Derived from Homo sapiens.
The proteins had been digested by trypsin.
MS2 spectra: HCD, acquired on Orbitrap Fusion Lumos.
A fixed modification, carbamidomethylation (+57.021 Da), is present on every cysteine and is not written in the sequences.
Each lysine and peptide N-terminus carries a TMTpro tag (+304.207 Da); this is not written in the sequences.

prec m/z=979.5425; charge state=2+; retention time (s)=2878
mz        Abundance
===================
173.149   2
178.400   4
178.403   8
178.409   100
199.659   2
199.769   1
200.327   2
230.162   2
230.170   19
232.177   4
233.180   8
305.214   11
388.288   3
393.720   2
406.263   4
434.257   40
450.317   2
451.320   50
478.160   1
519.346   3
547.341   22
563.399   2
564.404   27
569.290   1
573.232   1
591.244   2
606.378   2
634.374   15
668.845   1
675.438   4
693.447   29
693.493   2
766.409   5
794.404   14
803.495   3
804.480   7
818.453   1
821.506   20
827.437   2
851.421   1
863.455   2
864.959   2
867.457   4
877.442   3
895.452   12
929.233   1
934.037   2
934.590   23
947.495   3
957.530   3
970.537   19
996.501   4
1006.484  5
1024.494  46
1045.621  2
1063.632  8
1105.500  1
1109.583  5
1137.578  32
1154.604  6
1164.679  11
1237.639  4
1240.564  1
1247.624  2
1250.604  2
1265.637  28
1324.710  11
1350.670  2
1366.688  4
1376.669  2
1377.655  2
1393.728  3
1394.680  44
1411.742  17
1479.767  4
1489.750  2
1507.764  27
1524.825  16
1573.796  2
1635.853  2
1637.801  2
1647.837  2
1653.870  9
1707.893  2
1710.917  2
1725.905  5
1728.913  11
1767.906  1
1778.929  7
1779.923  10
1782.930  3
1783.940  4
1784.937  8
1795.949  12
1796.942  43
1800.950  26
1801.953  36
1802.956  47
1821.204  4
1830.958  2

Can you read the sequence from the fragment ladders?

Precursor (2+) at m/z 979.5425: neutral mass 1957.070 Da.

Reading from the C-terminal end, the y series starts at water plus a proton (19.018):
y1 451.320: +432.302 = K(+304.21)
y2 564.404: +113.084 = L/I
y3 693.447: +129.043 = E
y4 821.506: +128.059 = Q
y5 934.590: +113.084 = L/I
y6 1063.632: +129.042 = E
y7 1164.679: +101.047 = T
y8 1324.710: +160.031 = C(+57.02)
y9 1411.742: +87.032 = S
y10 1524.825: +113.083 = L/I
How far from the last y ion to MH+? 433.25 = E with the terminal +304.21

With a proton (1.007) as the starting point, the b ladder from the N-terminus reads:
b1 434.257: +433.250 = E with the terminal +304.21
b2 547.341: +113.084 = L/I
b3 634.374: +87.033 = S
b4 794.404: +160.030 = C(+57.02)
b5 895.452: +101.048 = T
b6 1024.494: +129.042 = E
b7 1137.578: +113.084 = L/I
b8 1265.637: +128.059 = Q
b9 1394.680: +129.043 = E
b10 1507.764: +113.084 = L/I
Step from the final b ion to the whole peptide (MH+ - H2O): 432.30 = K(+304.21)

For the matched peptide, ELSCTELQELK, the calculated mass is 1957.069 Da. Note that the steps do not separate L from I.

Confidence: 99%
Assignments: 305.214 is intact tag, 406.263 is a1+, 434.257 is b1+, 451.320 is y1+, 478.160 is int SCTE, 519.346 is a2+, 547.341 is b2+, 564.404 is y2+, 606.378 is a3+, 634.374 is b3+, 675.438 is y3-H2O+, 693.447 is y3+, 766.409 is a4+, 794.404 is b4+, 803.495 is y4-H2O+, 804.480 is y4-NH3+, 821.506 is y4+, 867.457 is a5+, 877.442 is b5-H2O+, 895.452 is b5+, 934.590 is y5+, 970.537 is precursor-H2O++, 996.501 is a6+, 1006.484 is b6-H2O+, 1024.494 is b6+, 1045.621 is y6-H2O+, 1063.632 is y6+, 1109.583 is a7+, 1137.578 is b7+, 1164.679 is y7+, 1237.639 is a8+, 1247.624 is b8-H2O+, 1265.637 is b8+, 1324.710 is y8+, 1366.688 is a9+, 1376.669 is b9-H2O+, 1377.655 is b9-NH3+, 1393.728 is y9-H2O+, 1394.680 is b9+, 1411.742 is y9+, 1479.767 is a10+, 1489.750 is b10-H2O+, 1507.764 is b10+, 1524.825 is y10+